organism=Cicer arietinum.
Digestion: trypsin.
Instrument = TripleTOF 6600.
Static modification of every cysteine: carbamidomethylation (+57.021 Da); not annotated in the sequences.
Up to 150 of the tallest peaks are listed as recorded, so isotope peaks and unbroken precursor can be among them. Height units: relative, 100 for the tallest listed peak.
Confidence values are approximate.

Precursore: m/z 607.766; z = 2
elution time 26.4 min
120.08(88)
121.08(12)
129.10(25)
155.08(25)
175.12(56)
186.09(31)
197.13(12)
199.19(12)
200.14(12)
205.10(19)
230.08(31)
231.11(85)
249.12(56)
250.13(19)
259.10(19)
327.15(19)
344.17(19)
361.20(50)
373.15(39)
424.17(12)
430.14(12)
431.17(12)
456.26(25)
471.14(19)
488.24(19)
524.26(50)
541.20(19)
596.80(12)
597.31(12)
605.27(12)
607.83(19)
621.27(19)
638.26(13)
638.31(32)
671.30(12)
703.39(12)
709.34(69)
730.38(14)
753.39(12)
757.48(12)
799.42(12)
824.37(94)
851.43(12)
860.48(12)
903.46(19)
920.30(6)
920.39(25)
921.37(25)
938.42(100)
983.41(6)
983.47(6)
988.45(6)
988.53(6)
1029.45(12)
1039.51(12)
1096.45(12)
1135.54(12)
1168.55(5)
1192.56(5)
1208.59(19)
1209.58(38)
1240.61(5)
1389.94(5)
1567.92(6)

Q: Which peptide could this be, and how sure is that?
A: EFNDANYWR
Certainty: almost certain, 99%

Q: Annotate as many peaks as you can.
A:
F immonium 120.08
F immonium iso1 121.08
y1 175.12
int ND 230.08
a2 249.12
a2 iso1 250.13
y2-NH3 344.17
y2 361.20
b3-H2O 373.15
y3 524.26
y4-NH3 621.27
y4 638.31
y5 709.34
y6 824.37
y7-H2O 920.39
y7-NH3 921.37
y7 938.42

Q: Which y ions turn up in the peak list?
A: y1, y2, y3, y4, y5, y6 and y7.

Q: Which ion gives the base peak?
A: What appears at m/z 938.42 is y7, namely the last 7 residues (NDANYWR), charge 1+.